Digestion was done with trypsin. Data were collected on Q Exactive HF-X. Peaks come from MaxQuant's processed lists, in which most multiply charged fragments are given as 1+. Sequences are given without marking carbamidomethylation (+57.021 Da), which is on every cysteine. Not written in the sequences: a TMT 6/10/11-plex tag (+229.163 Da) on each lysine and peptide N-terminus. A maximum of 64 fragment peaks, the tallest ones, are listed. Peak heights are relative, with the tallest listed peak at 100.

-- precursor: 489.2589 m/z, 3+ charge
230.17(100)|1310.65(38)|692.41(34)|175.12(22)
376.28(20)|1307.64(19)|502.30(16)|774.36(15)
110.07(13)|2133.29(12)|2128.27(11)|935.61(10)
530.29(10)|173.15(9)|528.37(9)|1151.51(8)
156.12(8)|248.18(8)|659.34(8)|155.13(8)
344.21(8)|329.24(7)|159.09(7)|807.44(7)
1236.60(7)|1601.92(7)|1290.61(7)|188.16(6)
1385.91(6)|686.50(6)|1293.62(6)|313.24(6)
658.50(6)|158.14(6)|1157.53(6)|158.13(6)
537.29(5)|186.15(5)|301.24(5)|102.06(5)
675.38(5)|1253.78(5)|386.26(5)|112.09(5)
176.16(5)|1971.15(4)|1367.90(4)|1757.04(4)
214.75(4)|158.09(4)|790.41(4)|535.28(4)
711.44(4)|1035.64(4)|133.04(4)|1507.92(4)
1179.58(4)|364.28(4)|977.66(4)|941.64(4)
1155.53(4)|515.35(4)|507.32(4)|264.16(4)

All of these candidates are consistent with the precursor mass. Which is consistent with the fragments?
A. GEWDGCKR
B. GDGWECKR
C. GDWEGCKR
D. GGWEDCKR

D, GGWEDCKR. Matches among the b and y ions: 4 for A, 4 for B, 4 for C and 8 for D.

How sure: 0.99
Annotation: [(102.06, "imm(E)"), (112.09, "imm(R-NH3)"), (133.04, "imm(C(cam))"), (158.09, "y1-NH3"), (159.09, "imm(W)"), (175.12, "y1"), (230.17, "whole tag"), (344.21, "b2"), (502.30, "a3"), (515.35, "y2-NH3"), (530.29, "b3"), (659.34, "b4"), (675.38, "y3-NH3"), (692.41, "y3"), (774.36, "b5"), (790.41, "y4-NH3"), (807.44, "y4"), (1179.58, "y7")]